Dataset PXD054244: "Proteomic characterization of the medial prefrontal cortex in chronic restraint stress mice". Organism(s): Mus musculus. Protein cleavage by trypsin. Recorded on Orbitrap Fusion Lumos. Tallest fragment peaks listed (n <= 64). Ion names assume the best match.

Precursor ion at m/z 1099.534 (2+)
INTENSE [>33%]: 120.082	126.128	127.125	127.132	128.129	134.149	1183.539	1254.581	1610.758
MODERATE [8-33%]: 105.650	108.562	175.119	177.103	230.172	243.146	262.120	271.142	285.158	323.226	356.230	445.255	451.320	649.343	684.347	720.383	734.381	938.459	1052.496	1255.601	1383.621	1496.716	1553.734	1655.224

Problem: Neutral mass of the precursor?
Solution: Subtract 1.00728 from the m/z and multiply the result by 2: 2197.053 Da.

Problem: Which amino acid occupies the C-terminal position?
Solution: Residue: arginine (R).

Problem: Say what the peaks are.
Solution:
  175.119 y1 +R
  445.255 y5
  649.343 y7 +GF
  720.383 y8 +A
  938.459 y10 +SM
  1052.496 y11 +N
  1183.539 y12 +M
  1254.581 y13 +A
  1383.621 y14 +E
  1496.716 y15 +L
  1553.734 y16 +G
  1610.758 y17 +G
  285.158 b4
  684.347 b9-H2O
  262.120 internal GFG
  271.142 internal GGGV
  120.082 Imm-F

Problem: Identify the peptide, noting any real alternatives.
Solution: IGGGVGFGGLEAMNSMAGFGGVGR
Reliability: confident, 99%